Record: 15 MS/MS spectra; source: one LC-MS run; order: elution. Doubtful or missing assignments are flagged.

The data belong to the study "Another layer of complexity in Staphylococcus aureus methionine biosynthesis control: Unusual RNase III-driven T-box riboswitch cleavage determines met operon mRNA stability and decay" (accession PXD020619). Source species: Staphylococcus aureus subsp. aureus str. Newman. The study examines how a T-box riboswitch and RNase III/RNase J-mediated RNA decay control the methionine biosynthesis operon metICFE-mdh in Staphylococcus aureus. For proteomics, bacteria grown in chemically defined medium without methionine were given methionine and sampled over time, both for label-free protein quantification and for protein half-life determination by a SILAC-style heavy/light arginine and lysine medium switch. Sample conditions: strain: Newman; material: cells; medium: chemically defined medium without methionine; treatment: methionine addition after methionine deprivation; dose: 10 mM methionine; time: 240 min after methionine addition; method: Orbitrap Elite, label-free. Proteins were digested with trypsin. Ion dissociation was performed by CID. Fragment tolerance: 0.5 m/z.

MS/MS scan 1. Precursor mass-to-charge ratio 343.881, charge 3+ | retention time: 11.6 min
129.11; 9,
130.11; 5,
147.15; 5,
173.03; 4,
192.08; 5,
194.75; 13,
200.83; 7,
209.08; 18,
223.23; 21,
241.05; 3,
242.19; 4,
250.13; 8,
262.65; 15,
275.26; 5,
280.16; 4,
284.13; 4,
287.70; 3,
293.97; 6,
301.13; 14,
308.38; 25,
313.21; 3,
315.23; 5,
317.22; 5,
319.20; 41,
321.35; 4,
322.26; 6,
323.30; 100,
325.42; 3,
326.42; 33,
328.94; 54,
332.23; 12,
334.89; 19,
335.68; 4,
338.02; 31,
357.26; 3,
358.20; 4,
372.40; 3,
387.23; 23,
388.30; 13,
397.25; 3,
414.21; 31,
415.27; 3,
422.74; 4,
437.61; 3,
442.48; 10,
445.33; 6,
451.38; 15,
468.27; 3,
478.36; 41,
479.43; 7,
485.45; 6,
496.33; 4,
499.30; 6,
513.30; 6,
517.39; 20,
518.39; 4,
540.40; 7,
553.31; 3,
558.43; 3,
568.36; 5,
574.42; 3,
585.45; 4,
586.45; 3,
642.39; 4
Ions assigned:
147.15,y1
275.26,y2
194.75,y3^2
517.39,y4
315.23,b2
414.21,b3
513.30,b4
642.39,b5
442.48,b7^2
129.11,y1-H2O
250.13,y4-H2O^2
338.02,parent-H2O^3
415.27,b3 iso1
518.39,y4 iso1
ID: (cam)-KEVVELKK
Est. probability: 40%
Alternative assignments: KE(cam)VVELKK [25%]; K(cam)EVVELKK [10%]
Positional isomers that this scan does not fully resolve.

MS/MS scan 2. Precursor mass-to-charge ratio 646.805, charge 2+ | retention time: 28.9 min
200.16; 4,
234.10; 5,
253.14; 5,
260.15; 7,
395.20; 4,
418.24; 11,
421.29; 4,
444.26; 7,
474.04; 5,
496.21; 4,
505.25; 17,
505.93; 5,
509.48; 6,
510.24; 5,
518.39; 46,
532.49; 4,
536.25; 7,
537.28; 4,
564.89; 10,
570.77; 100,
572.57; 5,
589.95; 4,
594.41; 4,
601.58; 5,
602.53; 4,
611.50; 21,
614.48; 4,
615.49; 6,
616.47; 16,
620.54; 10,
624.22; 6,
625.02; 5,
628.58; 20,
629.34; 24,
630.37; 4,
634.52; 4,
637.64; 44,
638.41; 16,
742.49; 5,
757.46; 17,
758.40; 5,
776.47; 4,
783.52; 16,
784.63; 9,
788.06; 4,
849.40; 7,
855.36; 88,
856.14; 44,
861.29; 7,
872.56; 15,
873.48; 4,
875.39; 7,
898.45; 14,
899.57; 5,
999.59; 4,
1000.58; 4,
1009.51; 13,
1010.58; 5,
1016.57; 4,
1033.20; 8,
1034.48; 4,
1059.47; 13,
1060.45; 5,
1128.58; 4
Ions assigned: -
ID: no confident match

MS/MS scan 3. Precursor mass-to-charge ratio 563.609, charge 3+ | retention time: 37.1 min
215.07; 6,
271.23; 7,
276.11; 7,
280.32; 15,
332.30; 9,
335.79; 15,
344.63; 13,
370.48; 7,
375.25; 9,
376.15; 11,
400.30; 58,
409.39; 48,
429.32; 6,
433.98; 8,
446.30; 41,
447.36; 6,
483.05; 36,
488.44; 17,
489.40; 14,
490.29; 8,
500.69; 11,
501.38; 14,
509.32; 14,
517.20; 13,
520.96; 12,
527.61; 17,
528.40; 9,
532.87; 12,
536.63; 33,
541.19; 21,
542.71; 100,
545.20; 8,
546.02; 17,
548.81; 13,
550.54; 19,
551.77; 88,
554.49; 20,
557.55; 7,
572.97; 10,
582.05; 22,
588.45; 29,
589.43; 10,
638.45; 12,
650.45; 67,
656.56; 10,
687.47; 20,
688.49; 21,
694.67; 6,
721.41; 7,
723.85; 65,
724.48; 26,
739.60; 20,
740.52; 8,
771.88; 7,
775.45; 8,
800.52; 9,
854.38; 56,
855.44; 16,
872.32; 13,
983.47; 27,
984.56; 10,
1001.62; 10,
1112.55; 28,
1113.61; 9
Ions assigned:
332.30,y2
446.30,y3
280.32,y4^2
688.49,y5
409.39,y6^2
517.20,y8^2
582.05,y9^2
650.45,y10^2
433.98,y10^3
723.85,y11^2
483.05,y11^3
520.96,y12^3
656.56,b5
872.32,b7
1001.62,b8
501.38,b8^2
429.32,y3-NH3
400.30,y6-H2O^2
572.97,y9-H2O^2
638.45,b5-H2O
370.48,b6-H2O^2
983.47,b8-H2O
1112.55,b9-H2O
215.07,a2
447.36,y3 iso1
984.56,b8-H2O iso1
1113.61,b9-H2O iso1
ID: ELFHETDEEINK(cam)K
Est. probability: 75%

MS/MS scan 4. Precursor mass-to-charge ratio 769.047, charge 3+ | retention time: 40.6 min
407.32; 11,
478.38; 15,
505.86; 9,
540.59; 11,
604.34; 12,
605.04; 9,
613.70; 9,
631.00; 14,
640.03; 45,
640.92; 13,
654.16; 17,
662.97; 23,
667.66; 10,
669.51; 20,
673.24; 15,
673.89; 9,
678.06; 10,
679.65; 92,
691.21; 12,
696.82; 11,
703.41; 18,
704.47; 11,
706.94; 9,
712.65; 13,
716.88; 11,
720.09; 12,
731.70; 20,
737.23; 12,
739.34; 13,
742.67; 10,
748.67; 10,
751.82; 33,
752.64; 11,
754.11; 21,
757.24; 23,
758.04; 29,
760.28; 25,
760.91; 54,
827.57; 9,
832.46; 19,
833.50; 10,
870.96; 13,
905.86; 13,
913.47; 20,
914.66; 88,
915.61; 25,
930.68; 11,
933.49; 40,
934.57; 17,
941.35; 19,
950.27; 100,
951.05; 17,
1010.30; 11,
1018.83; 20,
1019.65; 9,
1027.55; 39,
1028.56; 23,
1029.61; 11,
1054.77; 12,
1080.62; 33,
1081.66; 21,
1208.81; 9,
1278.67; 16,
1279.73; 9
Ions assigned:
703.41,y5
832.46,y6
933.49,y7
1080.62,y8
1278.67,y10
640.03,y10^2
696.82,y11^2
754.11,y12^2
827.57,y13^2
870.96,y14^2
914.66,y15^2
950.27,y16^2
1018.83,y17^2
679.65,y17^3
407.32,b4
478.38,b5
913.47,b9
1027.55,b10
930.68,b17^2
678.06,b13-H2O^2
704.47,y5 iso1
833.50,y6 iso1
934.57,y7 iso1
1028.56,b10 iso1
1081.66,y8 iso1
1279.73,y10 iso1
ID: IGVHASSFNNPTFTEEQNK(cam)K
Est. probability: 50%
Alternative assignments: IGVHASSFNNPTFTEE(cam)QNKK [15%]
Positional isomers that this scan does not fully resolve.

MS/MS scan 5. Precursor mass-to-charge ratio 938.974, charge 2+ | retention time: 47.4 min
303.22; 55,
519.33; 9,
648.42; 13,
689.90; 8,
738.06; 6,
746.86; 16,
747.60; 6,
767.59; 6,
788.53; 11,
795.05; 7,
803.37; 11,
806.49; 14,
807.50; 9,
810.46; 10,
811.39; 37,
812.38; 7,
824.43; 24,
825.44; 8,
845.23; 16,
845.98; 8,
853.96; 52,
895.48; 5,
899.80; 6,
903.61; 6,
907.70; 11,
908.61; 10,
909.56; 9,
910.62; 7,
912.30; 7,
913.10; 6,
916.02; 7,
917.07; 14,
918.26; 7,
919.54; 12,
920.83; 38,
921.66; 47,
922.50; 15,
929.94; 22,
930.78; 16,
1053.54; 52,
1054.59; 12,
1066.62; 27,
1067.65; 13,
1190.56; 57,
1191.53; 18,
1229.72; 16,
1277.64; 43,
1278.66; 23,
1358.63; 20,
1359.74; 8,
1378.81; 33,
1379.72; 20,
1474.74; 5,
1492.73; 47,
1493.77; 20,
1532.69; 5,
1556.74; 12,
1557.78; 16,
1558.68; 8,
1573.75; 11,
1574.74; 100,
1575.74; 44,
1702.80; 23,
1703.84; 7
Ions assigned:
303.22,y2
519.33,y4
648.42,y5
811.39,y6
1053.54,y8
1190.56,y9
1277.64,y10
1378.81,y11
689.90,y11^2
1492.73,y12
746.86,y12^2
803.37,y13^2
853.96,y14^2
824.43,b8
1066.62,b10
1229.72,b11
1358.63,b12
1574.74,b14
1702.80,b15
1474.74,y12-H2O
738.06,y12-H2O^2
806.49,b8-H2O
919.54,b9-H2O
1556.74,b14-H2O
1557.78,b14-NH3
929.94,parent-H2O^2
807.50,b8-H2O iso1
812.38,y6 iso1
825.44,b8 iso1
1054.59,y8 iso1
1067.65,b10 iso1
1191.53,y9 iso1
1278.66,y10 iso1
1359.74,b12 iso1
1379.72,y11 iso1
1493.77,y12 iso1
1558.68,b14-NH3 iso1
1575.74,b14 iso1
1703.84,b15 iso1
ID: GITINTSHIEYQ(deam)TDKR
Est. probability: 99%
Explained intensity: 76%
Protein match: Elongation factor Tu (tuf, A6QEK0)

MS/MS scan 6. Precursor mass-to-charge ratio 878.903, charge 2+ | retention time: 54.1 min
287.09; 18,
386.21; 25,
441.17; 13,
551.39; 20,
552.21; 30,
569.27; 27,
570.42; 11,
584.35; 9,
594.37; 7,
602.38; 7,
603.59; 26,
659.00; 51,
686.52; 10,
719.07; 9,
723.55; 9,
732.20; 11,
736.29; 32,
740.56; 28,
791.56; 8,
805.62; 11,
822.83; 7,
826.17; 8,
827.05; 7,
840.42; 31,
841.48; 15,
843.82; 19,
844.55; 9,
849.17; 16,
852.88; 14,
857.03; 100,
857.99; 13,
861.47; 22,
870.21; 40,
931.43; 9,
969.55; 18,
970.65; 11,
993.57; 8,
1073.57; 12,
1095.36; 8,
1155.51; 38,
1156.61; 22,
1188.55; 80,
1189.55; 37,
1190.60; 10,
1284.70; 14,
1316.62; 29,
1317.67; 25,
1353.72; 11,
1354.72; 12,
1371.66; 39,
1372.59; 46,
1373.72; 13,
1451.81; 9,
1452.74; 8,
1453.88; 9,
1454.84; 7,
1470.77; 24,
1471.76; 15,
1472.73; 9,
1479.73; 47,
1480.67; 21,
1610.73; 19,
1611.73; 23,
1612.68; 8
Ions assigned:
441.17,y3
569.27,y4
840.42,y6
969.55,y7
1155.51,y8
1284.70,y9
1371.66,y10
686.52,y10^2
1470.77,y11
736.29,y11^2
287.09,b2
386.21,b3
602.38,b5
1073.57,b8
1188.55,b9
1316.62,b10
659.00,b10^2
1479.73,b11
740.56,b11^2
1610.73,b12
551.39,y4-H2O
584.35,b5-H2O
870.21,parent-H2O^2
570.42,y4 iso1
841.48,y6 iso1
970.65,y7 iso1
1156.61,y8 iso1
1189.55,b9 iso1
1317.67,b10 iso1
1471.76,y11 iso1
1480.67,b11 iso1
1611.73,b12 iso1
ID: (cam)-TQVSEWERDQYMK
Est. probability: 70%

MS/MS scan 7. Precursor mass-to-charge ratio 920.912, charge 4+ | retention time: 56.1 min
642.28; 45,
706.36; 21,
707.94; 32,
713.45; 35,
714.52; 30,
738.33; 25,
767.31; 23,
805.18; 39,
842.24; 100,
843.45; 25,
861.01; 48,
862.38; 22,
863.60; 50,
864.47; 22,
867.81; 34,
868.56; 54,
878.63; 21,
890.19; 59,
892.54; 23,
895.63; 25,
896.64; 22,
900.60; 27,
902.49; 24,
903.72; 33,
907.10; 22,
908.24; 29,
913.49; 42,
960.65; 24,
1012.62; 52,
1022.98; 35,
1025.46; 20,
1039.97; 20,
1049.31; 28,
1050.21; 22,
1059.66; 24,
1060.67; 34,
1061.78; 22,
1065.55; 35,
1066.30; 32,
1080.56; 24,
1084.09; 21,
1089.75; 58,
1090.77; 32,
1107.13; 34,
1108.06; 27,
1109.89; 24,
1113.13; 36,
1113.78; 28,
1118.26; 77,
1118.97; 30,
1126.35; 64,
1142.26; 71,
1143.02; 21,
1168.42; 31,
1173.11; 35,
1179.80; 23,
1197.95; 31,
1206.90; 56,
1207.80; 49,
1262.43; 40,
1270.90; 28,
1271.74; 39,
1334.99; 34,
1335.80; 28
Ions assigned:
642.28,y6
713.45,y7
842.24,y8
913.49,y9
1012.62,y10
960.65,y18^2
1025.46,y19^2
1060.67,y20^2
1118.26,y21^2
1113.13,y32^3
1107.13,b21^2
1206.90,b23^2
1334.99,b25^2
1059.66,b30^3 or y30-H2O^3
ID: NDN(deam)AAETSNKEATVDAEAQHDAEQQVAEAHAEASK
Est. probability: 25%
Alternative assignments: NDNAAETSNKEATVDAEAQ(deam)HDAEQQVAEAHAEASK [25%]; NDNAAETSN(deam)KEATVDAEAQHDAEQQVAEAHAEASK [20%]; N(deam)DNAAETSNKEATVDAEAQHDAEQQVAEAHAEASK [15%]
Positional isomers that this scan does not fully resolve.
Protein match: Uncharacterized protein (NWMN_0375, A0A0H3K6Y4)

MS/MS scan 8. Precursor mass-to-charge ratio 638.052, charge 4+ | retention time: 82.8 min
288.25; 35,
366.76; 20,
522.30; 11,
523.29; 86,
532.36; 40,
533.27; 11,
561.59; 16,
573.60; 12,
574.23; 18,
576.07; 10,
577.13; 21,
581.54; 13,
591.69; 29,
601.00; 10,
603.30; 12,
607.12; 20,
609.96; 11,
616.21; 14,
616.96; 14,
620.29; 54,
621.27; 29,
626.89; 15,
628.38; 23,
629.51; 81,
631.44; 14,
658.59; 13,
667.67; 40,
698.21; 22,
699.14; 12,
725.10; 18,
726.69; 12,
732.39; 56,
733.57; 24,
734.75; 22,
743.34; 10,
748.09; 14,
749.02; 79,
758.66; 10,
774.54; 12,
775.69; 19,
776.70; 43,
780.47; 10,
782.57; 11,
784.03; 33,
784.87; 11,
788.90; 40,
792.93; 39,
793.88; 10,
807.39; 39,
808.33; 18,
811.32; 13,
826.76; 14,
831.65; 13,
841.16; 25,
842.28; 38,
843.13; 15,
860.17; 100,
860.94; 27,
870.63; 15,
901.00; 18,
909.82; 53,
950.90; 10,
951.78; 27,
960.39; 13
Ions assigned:
288.25,y2
532.36,y4
631.44,y5
732.39,y6
758.66,y14^2
522.30,b4
782.57,b6
725.10,b12^2
774.54,b13^2
860.17,b15^2
909.82,b16^2
831.65,b14^2 or y7
533.27,y4 iso1
733.57,y6 iso1
ID: SYDRPYDHLEN(deam)GVNGVTVEDIR
Est. probability: 75%
Alternative assignments: SYDRPYDHLENGVN(deam)GVTVEDIR [10%]
Positional isomers that this scan does not fully resolve.
Protein match: D-alanine aminotransferase (dat, P63511)

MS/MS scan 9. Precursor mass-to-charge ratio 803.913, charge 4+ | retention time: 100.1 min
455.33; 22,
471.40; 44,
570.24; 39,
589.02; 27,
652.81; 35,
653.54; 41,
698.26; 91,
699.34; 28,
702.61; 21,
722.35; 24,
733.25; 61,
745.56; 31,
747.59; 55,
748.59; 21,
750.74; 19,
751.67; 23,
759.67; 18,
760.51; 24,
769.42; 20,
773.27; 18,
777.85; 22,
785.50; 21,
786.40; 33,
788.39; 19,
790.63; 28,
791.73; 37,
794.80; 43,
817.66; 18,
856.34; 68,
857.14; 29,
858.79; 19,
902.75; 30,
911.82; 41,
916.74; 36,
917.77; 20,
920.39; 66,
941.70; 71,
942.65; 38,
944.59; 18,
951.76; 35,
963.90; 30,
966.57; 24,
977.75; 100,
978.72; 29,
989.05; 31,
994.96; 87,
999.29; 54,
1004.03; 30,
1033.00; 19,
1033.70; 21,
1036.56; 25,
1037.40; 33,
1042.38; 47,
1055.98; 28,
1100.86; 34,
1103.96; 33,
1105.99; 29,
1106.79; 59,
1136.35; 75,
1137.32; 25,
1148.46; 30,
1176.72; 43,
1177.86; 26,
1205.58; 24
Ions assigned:
745.56,y6
941.70,y8
963.90,y17^2
999.29,y18^2
1055.98,y19^2
1105.99,y20^2
1205.58,y22^2
653.54,b17^3
1037.40,b18^2
1100.86,b19^2
1136.35,b20^2
790.63,b21^3
942.65,y8 iso1
ID: K(cm)QFNNNPTTIAGFHLDTDQAPVLDELKK
Est. probability: 65%

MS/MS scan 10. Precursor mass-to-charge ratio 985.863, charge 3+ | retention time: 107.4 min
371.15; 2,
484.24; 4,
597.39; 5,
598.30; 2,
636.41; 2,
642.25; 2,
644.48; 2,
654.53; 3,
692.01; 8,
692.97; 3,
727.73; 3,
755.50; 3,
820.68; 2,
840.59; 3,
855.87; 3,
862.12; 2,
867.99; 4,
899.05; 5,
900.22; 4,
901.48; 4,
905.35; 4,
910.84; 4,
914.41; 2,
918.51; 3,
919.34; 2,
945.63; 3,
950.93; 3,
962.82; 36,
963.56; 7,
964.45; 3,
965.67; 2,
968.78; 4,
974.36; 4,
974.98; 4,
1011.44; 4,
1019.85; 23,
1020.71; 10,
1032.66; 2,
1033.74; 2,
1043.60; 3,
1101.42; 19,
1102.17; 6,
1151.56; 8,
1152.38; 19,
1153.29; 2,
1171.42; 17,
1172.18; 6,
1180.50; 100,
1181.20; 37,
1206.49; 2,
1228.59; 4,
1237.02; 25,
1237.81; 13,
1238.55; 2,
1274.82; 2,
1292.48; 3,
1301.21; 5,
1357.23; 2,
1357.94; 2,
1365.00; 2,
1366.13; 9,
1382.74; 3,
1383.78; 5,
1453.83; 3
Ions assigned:
644.48,y6
1043.60,y9
1382.74,y12
1453.83,y13
962.82,y18^2
1019.85,y19^2
1101.42,y20^2
1151.56,y21^2
1180.50,y22^2
1237.02,y23^2
484.24,b4
597.39,b5
654.53,b6
755.50,b7
918.51,b8
1032.66,b9
901.48,b8-NH3
1171.42,y22-H2O^2 or y22-NH3^2
598.30,b5 iso1
919.34,b8 iso1
ID: IIEQIGTYNPTSANAPEIK(cam)VDEALALK
Est. probability: 20%
Alternative assignments: IIEQIGTYNPTSANAPEIKVD(cam)EALALK [10%]
Positional isomers that this scan does not fully resolve.

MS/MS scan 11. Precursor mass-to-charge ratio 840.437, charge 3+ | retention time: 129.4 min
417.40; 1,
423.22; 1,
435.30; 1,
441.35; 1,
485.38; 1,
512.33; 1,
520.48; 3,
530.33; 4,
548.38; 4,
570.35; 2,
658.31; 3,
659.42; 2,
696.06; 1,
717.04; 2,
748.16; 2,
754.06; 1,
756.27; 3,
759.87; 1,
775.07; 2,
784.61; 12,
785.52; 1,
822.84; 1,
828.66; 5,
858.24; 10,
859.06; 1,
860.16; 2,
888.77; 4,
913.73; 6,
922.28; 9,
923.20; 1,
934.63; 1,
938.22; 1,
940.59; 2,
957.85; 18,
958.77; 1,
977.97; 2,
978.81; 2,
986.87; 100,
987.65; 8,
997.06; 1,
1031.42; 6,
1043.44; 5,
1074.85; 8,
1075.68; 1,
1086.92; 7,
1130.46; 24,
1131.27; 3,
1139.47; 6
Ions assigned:
860.16,y15^2
888.77,y16^2
986.87,y18^2
658.31,y18^3
1043.44,y19^2
1086.92,y20^2
548.38,b5
858.24,b9
530.33,b5-H2O
1130.46,b21^2 or y21^2
859.06,b9 iso1
ID: FLSSLPVGGIGLDFVH(cam)DNGYNLK
Est. probability: 15%
Alternative assignments: FLSSLPVGGLGLDFVH(cam)DNGYNLK [15%]
Mass alone cannot separate the I and L versions.

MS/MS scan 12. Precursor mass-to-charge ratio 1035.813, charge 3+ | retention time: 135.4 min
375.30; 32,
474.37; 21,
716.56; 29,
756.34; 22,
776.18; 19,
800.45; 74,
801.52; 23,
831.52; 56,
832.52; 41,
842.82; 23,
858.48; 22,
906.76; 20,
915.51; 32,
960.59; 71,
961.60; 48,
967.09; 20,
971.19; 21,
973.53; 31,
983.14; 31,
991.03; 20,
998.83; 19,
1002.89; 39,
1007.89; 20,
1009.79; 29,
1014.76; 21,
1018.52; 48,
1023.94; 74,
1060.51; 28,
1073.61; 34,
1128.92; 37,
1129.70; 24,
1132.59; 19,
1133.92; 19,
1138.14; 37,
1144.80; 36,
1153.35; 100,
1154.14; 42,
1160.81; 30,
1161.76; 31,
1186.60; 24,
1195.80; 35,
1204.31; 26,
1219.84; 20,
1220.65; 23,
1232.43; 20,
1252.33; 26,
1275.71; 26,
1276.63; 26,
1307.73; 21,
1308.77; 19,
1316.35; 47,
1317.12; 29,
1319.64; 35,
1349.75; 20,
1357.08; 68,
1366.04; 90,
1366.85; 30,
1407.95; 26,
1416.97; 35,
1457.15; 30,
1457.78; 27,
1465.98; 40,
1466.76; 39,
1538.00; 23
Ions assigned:
375.30,y3
474.37,y4
716.56,y6
831.52,y7
960.59,y8
1073.61,y9
1275.71,y11
842.82,y14^2
1153.35,y19^2
1232.43,y21^2
800.45,b7
1060.51,b9
1220.65,b10
1319.64,b11
915.51,b15^2
1252.33,b21^2
1316.35,b22^2
1366.04,b23^2
1465.98,b25^2
801.52,b7 iso1
961.60,y8 iso1
1276.63,y11 iso1
ID: RQDEIGTPYC(cam)VTFDFDSLEDNQVTVR picked at isotope +1
Est. probability: 55%

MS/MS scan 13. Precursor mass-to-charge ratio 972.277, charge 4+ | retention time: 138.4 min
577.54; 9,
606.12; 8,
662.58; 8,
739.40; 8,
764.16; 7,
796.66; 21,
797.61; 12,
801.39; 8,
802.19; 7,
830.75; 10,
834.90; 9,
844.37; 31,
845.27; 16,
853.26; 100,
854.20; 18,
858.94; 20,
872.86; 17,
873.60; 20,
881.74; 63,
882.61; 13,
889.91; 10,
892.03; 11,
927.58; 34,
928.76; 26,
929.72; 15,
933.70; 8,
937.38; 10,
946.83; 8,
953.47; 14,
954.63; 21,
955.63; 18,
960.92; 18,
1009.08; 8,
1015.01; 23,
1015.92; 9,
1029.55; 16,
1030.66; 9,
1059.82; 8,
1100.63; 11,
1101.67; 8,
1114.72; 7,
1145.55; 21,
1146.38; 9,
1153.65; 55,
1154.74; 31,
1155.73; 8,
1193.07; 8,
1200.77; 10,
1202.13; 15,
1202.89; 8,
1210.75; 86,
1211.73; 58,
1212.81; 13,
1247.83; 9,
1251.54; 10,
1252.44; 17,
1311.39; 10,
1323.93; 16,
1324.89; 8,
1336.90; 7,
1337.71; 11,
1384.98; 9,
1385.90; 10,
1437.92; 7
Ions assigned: -
ID: no confident match

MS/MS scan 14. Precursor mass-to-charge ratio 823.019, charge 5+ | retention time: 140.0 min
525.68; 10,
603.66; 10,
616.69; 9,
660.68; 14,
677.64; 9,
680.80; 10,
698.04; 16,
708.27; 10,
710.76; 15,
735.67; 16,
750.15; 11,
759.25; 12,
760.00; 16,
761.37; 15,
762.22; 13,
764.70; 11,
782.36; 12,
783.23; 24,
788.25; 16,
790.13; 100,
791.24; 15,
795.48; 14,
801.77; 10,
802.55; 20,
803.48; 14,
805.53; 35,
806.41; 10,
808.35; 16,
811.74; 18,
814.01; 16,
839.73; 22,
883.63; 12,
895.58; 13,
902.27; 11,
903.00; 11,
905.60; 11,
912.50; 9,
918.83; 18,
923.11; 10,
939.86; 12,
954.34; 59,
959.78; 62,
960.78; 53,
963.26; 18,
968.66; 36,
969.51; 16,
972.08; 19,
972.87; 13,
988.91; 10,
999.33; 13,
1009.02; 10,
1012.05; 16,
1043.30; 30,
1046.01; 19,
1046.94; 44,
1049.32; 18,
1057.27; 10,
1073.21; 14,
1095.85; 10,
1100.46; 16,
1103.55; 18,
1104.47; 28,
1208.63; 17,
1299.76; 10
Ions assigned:
790.13,y14^2
954.34,y18^2
968.66,y27^3
782.36,b7
895.58,b8
1208.63,b11
1046.01,b19^2
ID: THLSDLDIANQSTLQPIKDIAASVGISEDALEPYGHYK picked at isotope +1
Est. probability: 60%

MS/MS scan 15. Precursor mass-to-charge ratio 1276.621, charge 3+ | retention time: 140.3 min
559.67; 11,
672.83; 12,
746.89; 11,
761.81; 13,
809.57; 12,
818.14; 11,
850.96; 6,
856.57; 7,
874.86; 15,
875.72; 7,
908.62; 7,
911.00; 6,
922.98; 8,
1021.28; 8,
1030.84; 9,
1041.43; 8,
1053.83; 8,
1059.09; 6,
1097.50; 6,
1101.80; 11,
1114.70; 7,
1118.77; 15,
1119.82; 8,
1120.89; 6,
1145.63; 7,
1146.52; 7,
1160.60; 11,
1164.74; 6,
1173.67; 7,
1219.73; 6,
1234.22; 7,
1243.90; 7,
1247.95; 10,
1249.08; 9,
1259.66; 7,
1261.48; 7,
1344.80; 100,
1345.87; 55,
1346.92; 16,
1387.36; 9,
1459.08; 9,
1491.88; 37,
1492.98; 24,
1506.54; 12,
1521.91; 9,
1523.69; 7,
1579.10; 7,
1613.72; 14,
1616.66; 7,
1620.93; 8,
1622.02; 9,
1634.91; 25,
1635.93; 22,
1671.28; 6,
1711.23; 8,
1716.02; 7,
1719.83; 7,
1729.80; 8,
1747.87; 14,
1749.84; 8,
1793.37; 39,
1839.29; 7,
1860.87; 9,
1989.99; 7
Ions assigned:
809.57,y7
1118.77,y10
1247.95,y11
1344.80,y12
1491.88,y13
746.89,y13^2
1620.93,y14
1839.29,y16
1041.43,y18^2
1749.84,y31^2
1164.74,b11
1521.91,b14
1634.91,b15
818.14,b15^2
1747.87,b16
874.86,b16^2
1860.87,b17
1989.99,b18
1579.10,b28^2
1101.80,y10-NH3
1259.66,y22-H2O^2
1146.52,b11-H2O
1616.66,b15-H2O
1729.80,b16-H2O
1119.82,y10 iso1
1249.08,y11 iso1
1345.87,y12 iso1
1492.98,y13 iso1
1622.02,y14 iso1
1635.93,b15 iso1
ID: (cam)-DTGTGDTLC(cam)GEKNDIILESMEFPEPVIHLSVEPK
Est. probability: 25%
Alternative assignments: D(cam)TGTGDTLC(cam)GEKNDIILESMEFPEPVIHLSVEPK [10%]; DTGTGDTLC(cam)GE(cam)KNDIILESMEFPEPVIHLSVEPK [10%]; DTGTGD(cam)TLC(cam)GEKNDIILESMEFPEPVIHLSVEPK [5%]
Positional isomers that this scan does not fully resolve.